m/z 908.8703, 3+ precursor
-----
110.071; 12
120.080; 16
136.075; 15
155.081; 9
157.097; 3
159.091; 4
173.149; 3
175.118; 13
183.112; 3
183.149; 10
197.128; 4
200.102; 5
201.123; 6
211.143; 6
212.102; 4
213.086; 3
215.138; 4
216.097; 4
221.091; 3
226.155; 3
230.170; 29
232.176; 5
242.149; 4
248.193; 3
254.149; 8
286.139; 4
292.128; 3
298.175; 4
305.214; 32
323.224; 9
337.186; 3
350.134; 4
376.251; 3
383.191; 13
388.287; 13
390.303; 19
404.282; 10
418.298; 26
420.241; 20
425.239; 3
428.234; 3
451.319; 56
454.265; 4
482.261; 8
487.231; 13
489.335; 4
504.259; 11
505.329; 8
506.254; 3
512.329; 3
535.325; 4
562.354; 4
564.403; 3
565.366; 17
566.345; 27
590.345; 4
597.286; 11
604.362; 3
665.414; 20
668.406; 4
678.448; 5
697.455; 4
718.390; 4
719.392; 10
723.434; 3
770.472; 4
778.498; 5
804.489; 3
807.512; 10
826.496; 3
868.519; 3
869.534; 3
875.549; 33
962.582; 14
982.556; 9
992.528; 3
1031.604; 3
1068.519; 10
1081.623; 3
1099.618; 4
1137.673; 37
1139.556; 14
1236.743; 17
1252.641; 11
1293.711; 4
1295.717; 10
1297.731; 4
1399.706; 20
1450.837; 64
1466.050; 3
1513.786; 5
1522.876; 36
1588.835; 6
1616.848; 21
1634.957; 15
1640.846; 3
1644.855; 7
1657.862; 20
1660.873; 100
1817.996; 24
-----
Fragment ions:
  451.319 y1 +K(+304.21)
  566.345 y2 +D
  665.414 y3 +V
  778.498 y4 +L
  875.549 y5 +P
  962.582 y6 +S
  420.241 b1 +(+304.21)-D
  590.345 b3 +GL
  1137.673 b5 +K(+304.21)D
  1236.743 b6 +V
  668.406 b7++ +V
  1450.837 b8 +D
  1634.957 b10 +AL
  562.354 a3
  286.139 VDA internal
  298.175 SPL internal
  425.239 PLVD internal
  305.214 tag ion
Proposed peptide: (+304.21)-DGLK(+304.21)DVVDALQSPLVDK(+304.21) (99%)
Elemental formula: C103[13C]21H209N23[15N]6O37 | Mass error: -0.0 ppm | Explained intensity: 33% | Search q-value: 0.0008 | Source protein: Acyl-coenzyme A thioesterase 1 (Acot1, O55137) | Taxon: Mus musculus | Neutral mass: 2723.589 Da | Order not fixed by the main ion series: G2-L3, K4-D5, A9-L10

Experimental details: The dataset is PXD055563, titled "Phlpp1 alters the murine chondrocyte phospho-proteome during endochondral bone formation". Sample from Mus musculus. Sample details: material: chondrocytes; extract: total protein (unenriched); fraction: 09. The digest was prepared with trypsin. Spectra from Orbitrap Fusion Lumos.